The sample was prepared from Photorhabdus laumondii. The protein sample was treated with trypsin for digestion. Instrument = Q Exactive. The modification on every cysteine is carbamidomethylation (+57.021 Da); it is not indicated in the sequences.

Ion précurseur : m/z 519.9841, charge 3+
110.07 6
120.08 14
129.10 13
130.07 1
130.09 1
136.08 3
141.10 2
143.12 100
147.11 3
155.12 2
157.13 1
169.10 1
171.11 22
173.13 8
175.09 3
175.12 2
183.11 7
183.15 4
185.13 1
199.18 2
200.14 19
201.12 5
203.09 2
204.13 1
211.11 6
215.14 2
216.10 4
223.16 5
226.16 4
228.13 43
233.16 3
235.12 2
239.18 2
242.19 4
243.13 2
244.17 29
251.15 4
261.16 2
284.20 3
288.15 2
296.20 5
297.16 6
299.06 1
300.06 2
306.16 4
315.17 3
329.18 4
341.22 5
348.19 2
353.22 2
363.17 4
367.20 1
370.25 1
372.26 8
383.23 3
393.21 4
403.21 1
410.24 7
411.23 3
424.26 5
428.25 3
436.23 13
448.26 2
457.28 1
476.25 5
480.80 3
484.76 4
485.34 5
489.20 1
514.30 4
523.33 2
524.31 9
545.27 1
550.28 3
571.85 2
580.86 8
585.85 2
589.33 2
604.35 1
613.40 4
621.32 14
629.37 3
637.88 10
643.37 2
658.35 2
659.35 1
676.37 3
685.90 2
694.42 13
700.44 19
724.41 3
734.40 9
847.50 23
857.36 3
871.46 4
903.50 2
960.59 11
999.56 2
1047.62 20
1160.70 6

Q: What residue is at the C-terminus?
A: Lysine, written K.

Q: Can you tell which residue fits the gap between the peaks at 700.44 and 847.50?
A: They sit 147.06 apart, and that matches phenylalanine (F) (residue mass 147.07).

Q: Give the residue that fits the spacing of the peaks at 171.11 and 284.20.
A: The separation is 113.09, consistent with leucine or isoleucine (L/I) at residue mass 113.08.

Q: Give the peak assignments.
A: y(1) = 147.11, y(2) = 244.17, y(3) = 372.26, y(4) = 485.34, y(5) = 613.40, y(6) = 700.44, y(7) = 847.50, y(7)^2+ = 424.26, y(8) = 960.59, y(8)^2+ = 480.80, y(9) = 1047.62, y(9)^2+ = 524.31, y(10) = 1160.70, y(10)^2+ = 580.86, y(11)^2+ = 637.88, y(12)^2+ = 694.42, b(2) = 171.11, b(3) = 284.20, y(1)-H2O = 129.10, y(1)-NH3 = 130.09, y(2)-H2O = 226.16, y(10)-H2O^2+ = 571.85, y(11)-NH3^2+ = 629.37, y(12)-NH3^2+ = 685.90, a(2) = 143.12, int(LS-CO) = 173.13, int(LS-H2O) = 183.11, int(LN-CO) = 200.14, int(LS) = 201.12, int(SQ) = 216.10, int(LN) = 228.13, int(LF-CO) = 233.16, int(LK) = 242.19, int(LF) = 261.16, int(NLS-H2O) = 297.16, int(NLS) = 315.17, int(SQL) = 329.18, int(ILN) = 341.22, int(SLF) = 348.19, int(FSQ) = 363.17, int(QLK) = 370.25, int(LNLS) = 428.25, int(SQLK) = 457.28, int(LFSQ) = 476.25, imm(F) = 120.08

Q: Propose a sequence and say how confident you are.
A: GILNLSLFSQLKPK
Reliability: very strong
Close rivals: none